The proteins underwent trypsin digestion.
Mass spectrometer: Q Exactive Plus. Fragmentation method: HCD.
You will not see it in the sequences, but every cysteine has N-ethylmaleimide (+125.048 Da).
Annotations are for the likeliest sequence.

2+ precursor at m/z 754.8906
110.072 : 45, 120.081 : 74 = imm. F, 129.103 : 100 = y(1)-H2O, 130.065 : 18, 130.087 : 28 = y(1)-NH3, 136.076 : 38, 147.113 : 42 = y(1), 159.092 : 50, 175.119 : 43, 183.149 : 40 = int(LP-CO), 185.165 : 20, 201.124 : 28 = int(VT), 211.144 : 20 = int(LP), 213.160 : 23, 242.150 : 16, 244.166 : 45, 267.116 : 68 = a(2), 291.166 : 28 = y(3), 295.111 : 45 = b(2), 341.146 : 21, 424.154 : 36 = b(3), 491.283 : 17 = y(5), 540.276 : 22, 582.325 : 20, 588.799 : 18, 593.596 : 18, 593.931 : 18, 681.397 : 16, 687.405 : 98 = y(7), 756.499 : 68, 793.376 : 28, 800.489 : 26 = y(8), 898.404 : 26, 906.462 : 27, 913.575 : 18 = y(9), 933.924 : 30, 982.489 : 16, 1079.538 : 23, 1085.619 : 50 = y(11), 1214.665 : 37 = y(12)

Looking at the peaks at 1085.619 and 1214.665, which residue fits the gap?
A residue mass of 129.043, that of glutamate (E), matches the observed gap of 129.046.

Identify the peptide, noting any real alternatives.
M[Oxidation]FEGDLLPVTVSGK (probable)

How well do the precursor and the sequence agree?
m/z calculated: 754.8869. Resulting error: +4.9 ppm.

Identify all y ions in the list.
y1, y3, y5, y7, y8, y9, y11 and y12.